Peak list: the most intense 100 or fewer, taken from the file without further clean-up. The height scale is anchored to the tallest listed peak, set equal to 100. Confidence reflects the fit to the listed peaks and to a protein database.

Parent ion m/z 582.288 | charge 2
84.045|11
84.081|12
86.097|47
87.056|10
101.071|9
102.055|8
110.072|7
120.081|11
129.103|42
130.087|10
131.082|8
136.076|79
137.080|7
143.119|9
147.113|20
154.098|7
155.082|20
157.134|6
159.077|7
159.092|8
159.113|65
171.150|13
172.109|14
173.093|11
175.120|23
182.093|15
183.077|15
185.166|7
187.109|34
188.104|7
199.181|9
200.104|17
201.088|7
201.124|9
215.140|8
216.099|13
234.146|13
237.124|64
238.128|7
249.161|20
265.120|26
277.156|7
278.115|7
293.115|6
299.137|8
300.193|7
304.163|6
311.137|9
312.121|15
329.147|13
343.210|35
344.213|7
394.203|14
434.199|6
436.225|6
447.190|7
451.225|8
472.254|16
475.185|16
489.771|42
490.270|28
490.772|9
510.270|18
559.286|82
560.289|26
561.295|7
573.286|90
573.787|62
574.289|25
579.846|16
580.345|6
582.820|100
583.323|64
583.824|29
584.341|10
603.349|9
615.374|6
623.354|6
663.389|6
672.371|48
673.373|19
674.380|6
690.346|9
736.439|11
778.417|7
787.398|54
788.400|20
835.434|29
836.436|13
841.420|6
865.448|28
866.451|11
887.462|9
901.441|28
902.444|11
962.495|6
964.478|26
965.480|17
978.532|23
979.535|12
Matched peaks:
175.120	y1 +R
343.210	y3 +PA
472.254	y4 +E
559.286	y5 +S
672.371	y6 +L
835.434	y7 +Y
964.478	y8 +E
200.104	b2 +QA
329.147	b3 +E
182.093	b2-H2O
183.077	b2-NH3
311.137	b3-H2O
312.121	b3-NH3
475.185	b4-NH3
101.071	a1
172.109	a2
573.286	parent-H2O²⁺
84.045	immonium E-H2O
86.097	immonium L/I
102.055	immonium E
136.076	immonium Y
137.080	immonium Y isotope
344.213	y3 isotope
560.289	y5 isotope
561.295	y5 2nd isotope
573.787	parent-H2O²⁺ isotope
574.289	parent-H2O²⁺ 2nd isotope
673.373	y6 isotope
674.380	y6 2nd isotope
836.436	y7 isotope
965.480	y8 isotope
Interpretation: QAEYLSEPAR
Certainty: 0.99
Modified residues: none; Molecular formula: C50H78N14O18; Theoretical neutral mass: 1162.5619 Da; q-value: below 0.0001; Measured neutral mass: 1162.561 Da

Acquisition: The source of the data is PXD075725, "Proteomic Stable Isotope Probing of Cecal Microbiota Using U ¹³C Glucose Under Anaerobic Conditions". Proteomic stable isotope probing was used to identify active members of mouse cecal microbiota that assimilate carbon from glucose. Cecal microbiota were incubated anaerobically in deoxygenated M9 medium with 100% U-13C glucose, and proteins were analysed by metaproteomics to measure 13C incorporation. The proteins were cleaved with trypsin. Instrument and fragmentation method: Orbitrap Fusion Lumos, HCD.